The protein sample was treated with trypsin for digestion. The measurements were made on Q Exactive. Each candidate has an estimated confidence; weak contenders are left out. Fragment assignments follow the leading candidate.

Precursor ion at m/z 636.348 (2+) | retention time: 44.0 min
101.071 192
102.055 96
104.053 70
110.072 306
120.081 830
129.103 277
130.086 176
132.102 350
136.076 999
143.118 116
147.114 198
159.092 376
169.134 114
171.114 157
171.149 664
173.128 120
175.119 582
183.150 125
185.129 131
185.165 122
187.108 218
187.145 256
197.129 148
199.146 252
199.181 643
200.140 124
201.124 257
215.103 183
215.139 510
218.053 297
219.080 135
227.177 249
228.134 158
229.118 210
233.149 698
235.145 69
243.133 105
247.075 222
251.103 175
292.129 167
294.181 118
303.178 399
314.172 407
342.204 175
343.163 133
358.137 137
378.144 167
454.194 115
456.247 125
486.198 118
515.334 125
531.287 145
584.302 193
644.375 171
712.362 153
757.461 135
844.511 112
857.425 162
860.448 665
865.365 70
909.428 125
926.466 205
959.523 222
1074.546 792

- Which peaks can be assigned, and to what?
  - y1, 132.102
- y2, 233.149
- b2, 227.177
- b3, 342.204
- b4, 456.247
- b5, 584.302
- b6, 712.362
- b8, 926.466
- y2-H2O, 215.139
- b8-NH3, 909.428
- a2, 199.181
- internal-IDN, 343.163
- internal-DNQ, 358.137
- internal-DNQQ, 486.198
- immonium Q, 101.071

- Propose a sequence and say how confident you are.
  1) LIDNQQVDLTL | 99%